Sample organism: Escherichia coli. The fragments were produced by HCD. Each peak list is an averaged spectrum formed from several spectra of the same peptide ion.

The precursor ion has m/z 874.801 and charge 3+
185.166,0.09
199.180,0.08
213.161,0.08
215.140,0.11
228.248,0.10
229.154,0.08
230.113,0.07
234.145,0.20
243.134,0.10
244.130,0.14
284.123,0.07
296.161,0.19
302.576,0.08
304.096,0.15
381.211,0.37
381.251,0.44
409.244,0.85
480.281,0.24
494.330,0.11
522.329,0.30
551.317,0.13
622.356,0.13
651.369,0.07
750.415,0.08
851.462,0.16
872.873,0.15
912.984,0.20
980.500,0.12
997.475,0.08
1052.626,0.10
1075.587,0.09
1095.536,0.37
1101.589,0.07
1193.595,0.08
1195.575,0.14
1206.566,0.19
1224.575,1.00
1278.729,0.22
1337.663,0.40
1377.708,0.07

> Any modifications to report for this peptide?
No modification to report.

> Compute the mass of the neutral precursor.
A neutral mass of 2621.381 Da follows from (m/z − 1.00728) × 3.

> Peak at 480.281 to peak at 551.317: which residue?
The gap comes to 71.036. The residue that fits is alanine (A), residue mass 71.037.

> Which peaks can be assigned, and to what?
234.145: y2 | 381.211: y3 | 480.281: y4 | 551.317: y5 | 622.356: y6 | 750.415: y7 | 851.462: y8 | 980.500: y9 | 1095.536: y10 | 1224.575: y11 | 1337.663: y12 | 1206.566: y11-18 | 215.140: internal IE-28 | 230.113: internal TQ | 243.134: internal IE

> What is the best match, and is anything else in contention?
VMLKMEKQLALIEDETQAAVFSK - near certain, 99%